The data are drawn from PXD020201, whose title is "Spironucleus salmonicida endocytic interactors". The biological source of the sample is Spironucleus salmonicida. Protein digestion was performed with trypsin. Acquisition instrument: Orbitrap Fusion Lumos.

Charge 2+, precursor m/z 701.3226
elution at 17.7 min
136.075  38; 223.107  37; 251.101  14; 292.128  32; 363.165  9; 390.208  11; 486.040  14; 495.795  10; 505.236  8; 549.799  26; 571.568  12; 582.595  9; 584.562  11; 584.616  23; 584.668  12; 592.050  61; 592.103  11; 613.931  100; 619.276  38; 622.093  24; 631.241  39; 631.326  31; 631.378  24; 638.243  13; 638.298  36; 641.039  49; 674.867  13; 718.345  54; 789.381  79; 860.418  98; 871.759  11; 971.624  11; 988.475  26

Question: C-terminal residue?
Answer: R (arginine).

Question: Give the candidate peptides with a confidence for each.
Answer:
1) SYYQAAVNDNTR 99%

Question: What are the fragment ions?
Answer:
  390.208 y3
  505.236 y4
  619.276 y5
  718.345 y6
  789.381 y7
  860.418 y8
  988.475 y9
  251.101 b2
  223.107 a2
  292.128 YQ internal
  363.165 YQA internal
  136.075 Y immonium

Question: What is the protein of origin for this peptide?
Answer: Trichohyalin-plectin-homology domain-containing protein (SS50377_12923, V6LTF1), residues 27 to 38.

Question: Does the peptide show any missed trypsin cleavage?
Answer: No missed cleavages.

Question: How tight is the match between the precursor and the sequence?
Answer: The mass error is -1.0 ppm, as the calculated m/z is 701.3233.